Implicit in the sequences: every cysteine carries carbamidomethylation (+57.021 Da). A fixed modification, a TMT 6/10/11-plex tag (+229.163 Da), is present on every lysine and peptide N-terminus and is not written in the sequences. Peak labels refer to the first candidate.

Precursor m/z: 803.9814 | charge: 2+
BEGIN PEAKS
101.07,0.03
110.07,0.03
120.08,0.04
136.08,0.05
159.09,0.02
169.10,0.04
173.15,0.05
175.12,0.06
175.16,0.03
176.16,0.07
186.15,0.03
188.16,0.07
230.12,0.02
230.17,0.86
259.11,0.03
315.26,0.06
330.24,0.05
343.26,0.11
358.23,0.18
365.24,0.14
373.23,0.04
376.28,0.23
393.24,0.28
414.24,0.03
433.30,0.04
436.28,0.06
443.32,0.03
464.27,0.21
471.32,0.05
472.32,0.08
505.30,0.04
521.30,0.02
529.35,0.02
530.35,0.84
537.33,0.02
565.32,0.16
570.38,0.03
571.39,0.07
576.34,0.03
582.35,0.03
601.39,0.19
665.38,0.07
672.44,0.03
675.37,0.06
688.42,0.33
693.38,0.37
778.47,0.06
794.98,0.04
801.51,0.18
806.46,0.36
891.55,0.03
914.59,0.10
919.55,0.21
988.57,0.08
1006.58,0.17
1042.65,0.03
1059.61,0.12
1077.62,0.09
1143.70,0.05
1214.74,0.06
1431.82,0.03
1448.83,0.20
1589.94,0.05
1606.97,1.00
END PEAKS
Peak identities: {"101.07": "immonium Q", "136.08": "immonium Y", "169.10": "int. AP", "230.12": "int. TQ", "230.17": "intact tag", "365.24": "a1", "376.28": "y1", "393.24": "b1", "414.24": "int. ATQL", "433.30": "y2", "436.28": "a2", "464.27": "b2", "530.35": "y3", "537.33": "a3", "565.32": "b3", "601.39": "y4", "665.38": "a4", "675.37": "b4-H2O", "688.42": "y5", "693.38": "b4", "778.47": "a5", "794.98": "p-H2O²⁺", "801.51": "y6", "806.46": "b5", "891.55": "a6", "914.59": "y7", "919.55": "b6", "988.57": "b7-H2O", "1006.58": "b7", "1042.65": "y8", "1059.61": "b8-H2O", "1077.62": "b8", "1143.70": "y9", "1214.74": "y10", "1606.97": "p"}
Sequence: YATQLISAPGK [0.99]
Theoretical neutral mass: 1605.9496 Da; Precursor error: -0.8 ppm; Intensity explained: 81%; Cleavages seen: 10 of 10

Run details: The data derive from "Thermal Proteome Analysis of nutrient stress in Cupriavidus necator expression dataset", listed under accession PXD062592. The specimen is from Cupriavidus necator H16. The sample: strain: H16; material: cells. Enzymatic digestion was performed using trypsin. Measurements were performed with Q Exactive as the instrument. Multiply charged fragments may be listed at their singly charged m/z, since the data were charge-deconvoluted.